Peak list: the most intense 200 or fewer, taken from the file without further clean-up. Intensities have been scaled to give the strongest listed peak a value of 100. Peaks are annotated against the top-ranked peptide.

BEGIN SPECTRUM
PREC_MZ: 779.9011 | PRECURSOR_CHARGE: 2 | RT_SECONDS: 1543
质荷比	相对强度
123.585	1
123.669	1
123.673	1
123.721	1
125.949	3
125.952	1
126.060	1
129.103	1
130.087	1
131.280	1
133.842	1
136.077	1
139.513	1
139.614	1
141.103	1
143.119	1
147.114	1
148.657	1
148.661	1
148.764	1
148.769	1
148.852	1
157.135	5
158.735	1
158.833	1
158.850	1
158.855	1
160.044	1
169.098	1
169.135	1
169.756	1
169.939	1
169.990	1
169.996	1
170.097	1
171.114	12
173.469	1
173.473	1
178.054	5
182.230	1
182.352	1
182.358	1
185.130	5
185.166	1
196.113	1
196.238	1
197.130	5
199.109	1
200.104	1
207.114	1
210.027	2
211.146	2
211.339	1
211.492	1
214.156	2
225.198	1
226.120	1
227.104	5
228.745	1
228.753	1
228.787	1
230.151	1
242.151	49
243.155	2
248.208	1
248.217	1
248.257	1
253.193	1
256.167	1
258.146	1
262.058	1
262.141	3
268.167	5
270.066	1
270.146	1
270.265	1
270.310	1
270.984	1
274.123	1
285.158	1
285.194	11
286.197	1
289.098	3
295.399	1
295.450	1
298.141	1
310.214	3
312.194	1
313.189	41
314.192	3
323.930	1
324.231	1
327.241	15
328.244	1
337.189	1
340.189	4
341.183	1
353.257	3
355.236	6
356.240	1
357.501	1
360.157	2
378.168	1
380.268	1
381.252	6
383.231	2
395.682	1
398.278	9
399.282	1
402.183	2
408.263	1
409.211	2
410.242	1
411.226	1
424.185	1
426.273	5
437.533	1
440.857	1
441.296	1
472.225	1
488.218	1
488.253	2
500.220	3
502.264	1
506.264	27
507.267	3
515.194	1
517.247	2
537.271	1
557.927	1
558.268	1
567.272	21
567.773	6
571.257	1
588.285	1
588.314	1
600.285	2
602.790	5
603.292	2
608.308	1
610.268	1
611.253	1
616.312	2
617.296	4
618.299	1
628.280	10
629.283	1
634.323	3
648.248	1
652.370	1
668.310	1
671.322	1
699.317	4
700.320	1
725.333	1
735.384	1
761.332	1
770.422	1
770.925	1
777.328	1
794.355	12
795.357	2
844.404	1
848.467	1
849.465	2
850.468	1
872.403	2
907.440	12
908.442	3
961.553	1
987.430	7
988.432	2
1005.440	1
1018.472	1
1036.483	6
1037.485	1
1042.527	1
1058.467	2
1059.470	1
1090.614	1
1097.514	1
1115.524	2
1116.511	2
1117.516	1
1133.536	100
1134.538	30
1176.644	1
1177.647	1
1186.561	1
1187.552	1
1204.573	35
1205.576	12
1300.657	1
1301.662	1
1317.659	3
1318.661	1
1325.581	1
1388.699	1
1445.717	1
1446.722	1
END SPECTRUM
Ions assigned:
147.114,y1 +K
262.141,y2 +D
409.211,y3 +F
506.264,y4 +P
634.323,y5 +Q
794.355,y6 +C[Carbamidomethyl]
907.440,y7 +I
1036.483,y8 +E
1133.536,y9 +P
567.272,y9++
1204.573,y10 +A
602.790,y10++
1317.659,y11 +I
1388.699,y12 +A
1445.717,y13 +G
171.114,b2 +LG
242.151,b3 +A
355.236,b4 +I
426.273,b5 +A
652.370,b7 +PE
129.103,y1-H2O
130.087,y1-NH3
488.253,y4-H2O
616.312,y5-H2O
617.296,y5-NH3
777.328,y6-NH3
1018.472,y8-H2O
1115.524,y9-H2O
1116.511,y9-NH3
558.268,y9-H2O++
1186.561,y10-H2O
408.263,b5-H2O
143.119,a2
214.156,a3
327.241,a4
398.278,a5
141.103,int AP-CO
157.135,int AI-CO
169.098,int AP
185.130,int AI
199.109,int PE-CO
226.120,int QP
227.104,int PE
256.167,int AIA
274.123,int IC[Carbamidomethyl]
289.098,int C[Carbamidomethyl]Q
298.141,int APE
313.189,int GAIA
340.189,int PEI
360.157,int PFD
402.183,int IC[Carbamidomethyl]Q
411.226,int IAPE
488.218,int QPFD
500.220,int PEIC[Carbamidomethyl]
628.280,int PEIC[Carbamidomethyl]Q
725.333,int PEIC[Carbamidomethyl]QP
243.155,b3 isotope
314.192,int GAIA isotope
328.244,a4 isotope
356.240,b4 isotope
399.282,a5 isotope
507.267,y4 isotope
567.773,y9++ isotope
603.292,y10++ isotope
618.299,y5-NH3 isotope
629.283,int PEIC[Carbamidomethyl]Q isotope
795.357,y6 isotope
908.442,y7 isotope
1037.485,y8 isotope
1117.516,y9-NH3 isotope
1134.538,y9 isotope
1205.576,y10 isotope
1318.661,y11 isotope
1446.722,y13 isotope
Suggested sequence: LGAIAPEIC[Carbamidomethyl]QPFDK
Estimated confidence: 99%
Formula: C70H111N17O21S | Theoretical neutral mass: 1557.7861 Da | Mass error: +1.0 ppm | Intensity explained: 79% | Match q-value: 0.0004 | Order not shown by the fragments: none

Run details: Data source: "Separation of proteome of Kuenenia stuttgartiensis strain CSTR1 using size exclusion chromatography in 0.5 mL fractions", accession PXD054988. The sample under study is from Candidatus Kuenenia stuttgartensis. The sample: run type: fraction series; strain: CSTR1; material: cell extract; extract: size exclusion fraction F18 (0.5 mL); fraction: F18. Proteins were cut into peptides with trypsin. MS2 spectra: HCD, acquired on Orbitrap Fusion.